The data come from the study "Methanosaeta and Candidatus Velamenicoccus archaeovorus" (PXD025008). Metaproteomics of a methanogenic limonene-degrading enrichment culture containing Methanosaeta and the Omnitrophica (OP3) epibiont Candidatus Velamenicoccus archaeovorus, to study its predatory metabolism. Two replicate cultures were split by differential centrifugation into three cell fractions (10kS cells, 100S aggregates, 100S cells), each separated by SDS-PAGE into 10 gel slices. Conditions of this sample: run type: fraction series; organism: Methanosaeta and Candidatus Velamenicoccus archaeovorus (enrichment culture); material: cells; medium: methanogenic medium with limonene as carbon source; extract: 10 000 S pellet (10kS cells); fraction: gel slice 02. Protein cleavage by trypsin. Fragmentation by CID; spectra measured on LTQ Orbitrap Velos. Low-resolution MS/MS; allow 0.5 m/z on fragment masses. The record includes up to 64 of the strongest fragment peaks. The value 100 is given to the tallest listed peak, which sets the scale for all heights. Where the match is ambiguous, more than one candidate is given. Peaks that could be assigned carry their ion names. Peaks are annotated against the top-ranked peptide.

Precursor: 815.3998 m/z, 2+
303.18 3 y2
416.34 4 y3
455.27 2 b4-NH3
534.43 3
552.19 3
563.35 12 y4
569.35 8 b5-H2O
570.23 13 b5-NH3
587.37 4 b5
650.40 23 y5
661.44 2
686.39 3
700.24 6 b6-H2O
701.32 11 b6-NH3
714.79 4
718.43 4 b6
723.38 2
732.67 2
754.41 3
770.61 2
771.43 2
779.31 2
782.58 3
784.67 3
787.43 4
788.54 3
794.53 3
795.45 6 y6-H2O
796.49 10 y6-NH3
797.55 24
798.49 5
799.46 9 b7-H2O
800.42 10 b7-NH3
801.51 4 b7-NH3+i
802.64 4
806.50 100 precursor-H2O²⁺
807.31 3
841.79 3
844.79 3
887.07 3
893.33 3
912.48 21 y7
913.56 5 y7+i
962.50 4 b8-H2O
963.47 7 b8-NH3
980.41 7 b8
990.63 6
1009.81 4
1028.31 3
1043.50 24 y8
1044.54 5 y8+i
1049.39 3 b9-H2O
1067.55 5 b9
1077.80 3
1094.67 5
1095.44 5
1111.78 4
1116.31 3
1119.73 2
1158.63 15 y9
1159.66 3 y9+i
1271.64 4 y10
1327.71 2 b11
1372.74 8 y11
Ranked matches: {"QETLDMVYSFIQR": "confident"}
Modifications: none
Mass error: -1.1 ppm
Backbone bonds with an ion: 9 of 12
Precursor neutral mass: 1628.785 Da
Order not shown by the fragments: Q1-E2, V7-Y8, Q12-R13